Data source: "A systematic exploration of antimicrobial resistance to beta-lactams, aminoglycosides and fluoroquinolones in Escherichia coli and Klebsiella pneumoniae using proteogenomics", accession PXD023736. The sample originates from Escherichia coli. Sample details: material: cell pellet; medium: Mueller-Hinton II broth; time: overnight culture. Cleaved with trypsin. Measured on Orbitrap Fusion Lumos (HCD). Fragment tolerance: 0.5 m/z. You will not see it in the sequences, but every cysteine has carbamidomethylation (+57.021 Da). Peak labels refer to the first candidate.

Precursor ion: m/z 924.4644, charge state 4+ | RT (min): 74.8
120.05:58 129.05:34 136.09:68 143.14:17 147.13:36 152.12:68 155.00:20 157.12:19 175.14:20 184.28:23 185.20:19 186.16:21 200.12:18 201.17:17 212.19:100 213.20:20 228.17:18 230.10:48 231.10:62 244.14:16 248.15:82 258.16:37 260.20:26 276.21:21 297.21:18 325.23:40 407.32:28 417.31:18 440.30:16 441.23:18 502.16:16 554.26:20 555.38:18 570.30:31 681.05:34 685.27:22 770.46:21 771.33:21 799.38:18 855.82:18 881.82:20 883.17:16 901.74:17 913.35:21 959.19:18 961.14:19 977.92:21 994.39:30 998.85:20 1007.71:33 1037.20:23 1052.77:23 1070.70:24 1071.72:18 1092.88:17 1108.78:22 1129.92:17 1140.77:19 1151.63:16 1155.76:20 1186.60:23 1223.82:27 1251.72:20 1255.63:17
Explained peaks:
120.05  F immonium
129.05  y1-18
136.09  Y immonium
147.13  y1
248.15  a2
258.16  b2-18
260.20  y2
276.21  b2
407.32  y3
570.30  y4
681.05  y11^2
1007.71  y8
1052.77  b19-18^2
1108.78  y9
1129.92  y20^2
1186.60  y21^2
1223.82  y10
Peptide call: QFPNIDNAYMELGTNRADAVLHDTPNILYFIK isolated at M+1 (confidence 0.15); QFPNIDNAYMELGTN[+0.9840]RADAVLHDTPNILYFIK (confidence 0.15); something else (confidence 0.70)
Observed mass: 3693.828 Da (M+1 peak)